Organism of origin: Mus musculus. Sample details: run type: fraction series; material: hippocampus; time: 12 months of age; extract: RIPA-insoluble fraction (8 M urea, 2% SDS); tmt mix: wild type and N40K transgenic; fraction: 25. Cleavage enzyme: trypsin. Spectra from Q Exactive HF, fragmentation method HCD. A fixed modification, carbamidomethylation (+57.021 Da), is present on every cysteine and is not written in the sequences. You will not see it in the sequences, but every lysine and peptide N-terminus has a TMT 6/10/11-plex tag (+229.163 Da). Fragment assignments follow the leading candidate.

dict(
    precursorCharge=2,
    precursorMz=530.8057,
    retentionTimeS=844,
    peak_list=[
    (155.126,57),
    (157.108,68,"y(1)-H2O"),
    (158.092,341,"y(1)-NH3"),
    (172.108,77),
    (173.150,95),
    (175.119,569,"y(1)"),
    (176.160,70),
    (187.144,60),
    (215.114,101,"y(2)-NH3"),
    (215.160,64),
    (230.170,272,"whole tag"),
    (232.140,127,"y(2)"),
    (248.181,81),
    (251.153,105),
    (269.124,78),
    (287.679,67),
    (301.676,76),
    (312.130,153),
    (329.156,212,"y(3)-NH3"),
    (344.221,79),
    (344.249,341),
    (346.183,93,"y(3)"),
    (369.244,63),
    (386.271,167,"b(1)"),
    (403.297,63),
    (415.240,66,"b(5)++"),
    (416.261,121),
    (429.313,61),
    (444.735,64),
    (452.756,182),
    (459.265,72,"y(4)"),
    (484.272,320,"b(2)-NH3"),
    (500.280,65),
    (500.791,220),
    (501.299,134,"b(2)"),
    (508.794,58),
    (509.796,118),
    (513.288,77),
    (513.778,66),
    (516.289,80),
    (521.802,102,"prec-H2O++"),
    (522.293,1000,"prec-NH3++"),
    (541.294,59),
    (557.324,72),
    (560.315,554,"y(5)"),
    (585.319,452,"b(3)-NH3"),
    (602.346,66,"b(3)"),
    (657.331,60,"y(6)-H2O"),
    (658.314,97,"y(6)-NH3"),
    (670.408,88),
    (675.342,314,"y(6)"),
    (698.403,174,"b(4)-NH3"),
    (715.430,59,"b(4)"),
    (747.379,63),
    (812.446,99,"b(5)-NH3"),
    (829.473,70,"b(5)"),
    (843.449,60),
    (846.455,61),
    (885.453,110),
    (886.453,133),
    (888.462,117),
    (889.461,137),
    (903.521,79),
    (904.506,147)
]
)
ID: RDTINGR
Probability correct: 0.99
Mods: only the fixed ones | Elemental formula: C40[13C]4H78N15[15N]O14 | Calculated mass: 1059.5988 Da | Mass error: -1.8 ppm | Explained intensity: 60% | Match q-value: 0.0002 | From protein: Spectrin alpha chain, non-erythrocytic 1 (Sptan1, P16546) | Protein positions: 1739-1745 | Precursor neutral mass: 1059.597 Da